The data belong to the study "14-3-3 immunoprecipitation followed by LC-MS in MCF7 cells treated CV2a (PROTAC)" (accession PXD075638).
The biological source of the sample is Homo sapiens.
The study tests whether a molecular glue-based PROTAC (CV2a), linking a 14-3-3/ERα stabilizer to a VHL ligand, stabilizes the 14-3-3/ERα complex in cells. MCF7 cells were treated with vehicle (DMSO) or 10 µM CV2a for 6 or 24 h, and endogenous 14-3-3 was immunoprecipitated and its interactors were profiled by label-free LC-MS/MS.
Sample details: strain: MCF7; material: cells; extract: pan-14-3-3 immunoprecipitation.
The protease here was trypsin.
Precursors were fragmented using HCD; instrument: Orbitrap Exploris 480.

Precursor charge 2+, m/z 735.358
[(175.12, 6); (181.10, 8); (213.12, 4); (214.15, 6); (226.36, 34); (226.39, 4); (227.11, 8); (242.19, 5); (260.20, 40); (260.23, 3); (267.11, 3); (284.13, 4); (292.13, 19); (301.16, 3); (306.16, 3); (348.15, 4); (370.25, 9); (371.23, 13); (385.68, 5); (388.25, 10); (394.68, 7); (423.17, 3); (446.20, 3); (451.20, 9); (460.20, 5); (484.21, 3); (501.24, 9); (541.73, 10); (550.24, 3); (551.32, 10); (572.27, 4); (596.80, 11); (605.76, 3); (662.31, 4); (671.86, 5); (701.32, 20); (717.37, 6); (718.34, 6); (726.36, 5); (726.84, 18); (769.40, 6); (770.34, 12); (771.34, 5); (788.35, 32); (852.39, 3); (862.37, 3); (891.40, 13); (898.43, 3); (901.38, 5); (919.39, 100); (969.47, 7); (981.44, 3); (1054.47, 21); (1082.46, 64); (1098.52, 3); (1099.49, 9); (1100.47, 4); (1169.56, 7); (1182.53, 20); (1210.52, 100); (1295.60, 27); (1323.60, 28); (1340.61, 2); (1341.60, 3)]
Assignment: [+57.0215]-SRAEAESMYQIK
P(correct): 0.65
Measured neutral mass: 1468.701 Da
Fragment matches: 242.19 is y2-H2O, 260.20 is y2, 284.13 is b2-NH3, 292.13 is internal YQ, 301.16 is b2, 370.25 is y3-H2O, 371.23 is y3-NH3, 385.68 is b7-H2O++, 388.25 is y3, 394.68 is b7++, 423.17 is internal MYQ, 451.20 is b8-H2O++, 460.20 is b8++, 484.21 is b4-NH3, 501.24 is b4, 541.73 is b9++, 551.32 is y4, 572.27 is b5, 605.76 is b10++, 662.31 is b11++, 701.32 is b6, 726.36 is prec-H2O++, 726.84 is prec-NH3++, 769.40 is y6, 770.34 is b7-H2O, 771.34 is b7-NH3, 788.35 is b7, 891.40 is a8, 898.43 is y7, 901.38 is b8-H2O, 919.39 is b8, 969.47 is y8, 1054.47 is a9, 1082.46 is b9, 1098.52 is y9, 1169.56 is y10, 1182.53 is a10, 1210.52 is b10, 1295.60 is a11, 1323.60 is b11